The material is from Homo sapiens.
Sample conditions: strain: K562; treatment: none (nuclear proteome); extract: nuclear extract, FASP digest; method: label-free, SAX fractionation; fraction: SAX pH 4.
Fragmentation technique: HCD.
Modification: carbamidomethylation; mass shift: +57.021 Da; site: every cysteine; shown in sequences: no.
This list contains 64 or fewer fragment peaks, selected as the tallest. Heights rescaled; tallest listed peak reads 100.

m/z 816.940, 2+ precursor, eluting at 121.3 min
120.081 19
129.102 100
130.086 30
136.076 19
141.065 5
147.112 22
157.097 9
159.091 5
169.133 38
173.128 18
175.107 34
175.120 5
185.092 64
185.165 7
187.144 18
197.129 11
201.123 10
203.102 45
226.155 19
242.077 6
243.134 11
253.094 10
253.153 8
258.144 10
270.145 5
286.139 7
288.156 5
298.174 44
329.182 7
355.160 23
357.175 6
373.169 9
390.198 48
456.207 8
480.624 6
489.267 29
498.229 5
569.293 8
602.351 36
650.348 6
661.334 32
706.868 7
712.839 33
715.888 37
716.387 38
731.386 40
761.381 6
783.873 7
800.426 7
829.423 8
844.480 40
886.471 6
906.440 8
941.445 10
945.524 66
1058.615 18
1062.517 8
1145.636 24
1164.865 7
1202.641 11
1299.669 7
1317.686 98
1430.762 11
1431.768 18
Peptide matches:
* TTLN(deam)GSLTLELVNEK, probability 0.99
Modifications: deamidation on N4; Molecular formula: C70H121N17O27; Explained intensity: 70%; Backbone bonds with an ion: 12 of 14; Source protein: E3 ubiquitin-protein ligase RING1 (RING1, Q06587)
Peaks accounted for: y1-H2O 129.102 | y12 1317.686 | y8 945.524 | b2-H2O 185.092 | y3 390.198 | b2 203.102 | b3-H2O 298.174 | y6 731.386 | y7 844.480 | y13++ M+1 716.387 | y13++ 715.888 | y5 602.351 | a2 175.107 | y1-NH3 130.086 | y4 489.267 | y10 1145.636 | y1 147.112 | y13 M+1 1431.768 | y9 1058.615 | int. SL-CO 173.128 | int. LE 243.134 | y13 1430.762 | y11 1202.641 | y2-H2O 258.144 | int. SL 201.123 | y3-NH3 373.169 | int. LN(deam)G 286.139 | y12-H2O 1299.669 | y12-H2O++ 650.348